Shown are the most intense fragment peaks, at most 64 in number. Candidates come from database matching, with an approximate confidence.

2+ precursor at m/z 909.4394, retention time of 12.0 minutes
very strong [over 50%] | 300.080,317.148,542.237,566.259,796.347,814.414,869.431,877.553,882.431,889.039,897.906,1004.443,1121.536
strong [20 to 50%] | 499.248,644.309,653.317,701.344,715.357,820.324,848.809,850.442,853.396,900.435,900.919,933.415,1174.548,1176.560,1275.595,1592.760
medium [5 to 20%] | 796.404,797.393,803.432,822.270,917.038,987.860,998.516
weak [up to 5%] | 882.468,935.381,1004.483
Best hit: LISDNTAVALDYGM[Oxidation]YR (confidence 99%)
Modifications: oxidation on M14; Monoisotopic mass: 1816.8666 Da; Precursor mass error: -1.3 ppm; Bonds covered: 8 of 15; Species: Plasmodium berghei; Residues the ladder does not order: S3-N5, D11-Y12, G13-R16
Identified fragments:
542.24 → y_4
715.36 → b_7
796.35 → y_14++
797.39 → b_8-NH3
820.32 → y_6
900.44 → parent-H2O++
900.92 → parent-NH3++
933.42 → y_7
1004.44 → y_8
1174.55 → y_10
1275.60 → y_11

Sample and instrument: The proteins were cleaved with trypsin.